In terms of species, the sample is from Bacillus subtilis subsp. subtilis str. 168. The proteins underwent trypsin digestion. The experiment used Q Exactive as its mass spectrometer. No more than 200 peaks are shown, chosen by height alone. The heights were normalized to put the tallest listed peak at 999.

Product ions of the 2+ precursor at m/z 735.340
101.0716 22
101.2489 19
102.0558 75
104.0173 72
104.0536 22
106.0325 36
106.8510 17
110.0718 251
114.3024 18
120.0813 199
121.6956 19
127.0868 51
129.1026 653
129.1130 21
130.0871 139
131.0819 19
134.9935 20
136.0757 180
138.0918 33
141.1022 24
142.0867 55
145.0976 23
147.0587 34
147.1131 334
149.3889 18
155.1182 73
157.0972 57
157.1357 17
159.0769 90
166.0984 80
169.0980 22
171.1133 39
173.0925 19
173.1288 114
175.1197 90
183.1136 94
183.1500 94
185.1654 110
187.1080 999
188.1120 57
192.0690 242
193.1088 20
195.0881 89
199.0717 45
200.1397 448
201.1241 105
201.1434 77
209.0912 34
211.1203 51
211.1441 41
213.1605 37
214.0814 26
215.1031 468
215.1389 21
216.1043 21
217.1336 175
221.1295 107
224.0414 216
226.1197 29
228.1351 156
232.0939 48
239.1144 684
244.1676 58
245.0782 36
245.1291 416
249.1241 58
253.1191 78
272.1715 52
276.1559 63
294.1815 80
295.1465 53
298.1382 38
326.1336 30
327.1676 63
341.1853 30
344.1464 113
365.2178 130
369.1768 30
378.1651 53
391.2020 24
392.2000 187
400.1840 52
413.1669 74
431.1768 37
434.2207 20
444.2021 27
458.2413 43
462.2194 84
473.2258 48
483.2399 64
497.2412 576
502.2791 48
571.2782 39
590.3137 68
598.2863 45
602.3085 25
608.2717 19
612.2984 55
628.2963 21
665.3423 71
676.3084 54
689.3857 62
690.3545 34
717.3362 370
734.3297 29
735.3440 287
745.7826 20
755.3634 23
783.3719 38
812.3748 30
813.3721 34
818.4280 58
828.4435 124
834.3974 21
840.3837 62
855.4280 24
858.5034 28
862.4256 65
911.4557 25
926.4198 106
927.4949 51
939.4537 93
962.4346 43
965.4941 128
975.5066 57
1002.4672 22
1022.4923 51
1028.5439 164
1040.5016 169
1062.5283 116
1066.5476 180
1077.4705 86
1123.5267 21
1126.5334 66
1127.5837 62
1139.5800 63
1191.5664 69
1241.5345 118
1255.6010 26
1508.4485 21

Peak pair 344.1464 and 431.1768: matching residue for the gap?
Taking the difference yields 87.0304, in agreement with serine (S), residue mass 87.0320.

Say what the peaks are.
a2 (187.1080), y1-H2O (129.1026), b2 (215.1031), y1 (147.1131), precursor++ (735.3440), Imm-H (110.0718), Imm-F (120.0813), Imm-Y (136.0757), y1-NH3 (130.0871), y3 (365.2178), b3 (344.1464), y7 (926.4198), y2 (294.1815), Imm-E (102.0558), b4-H2O (413.1669), y5 (665.3423), y9 (1126.5334), y7-CH4SO (862.4256), y8-CH4SO (975.5066), a2 isotope (188.1120), y4 (502.2791), b4 (431.1768), b3-H2O (326.1336), y6 (812.3748), Imm-M (104.0536), y10++ (628.2963), b2 isotope (216.1043)

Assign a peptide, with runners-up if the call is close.
  DVESLNM(+15.99)YHAFK, 99%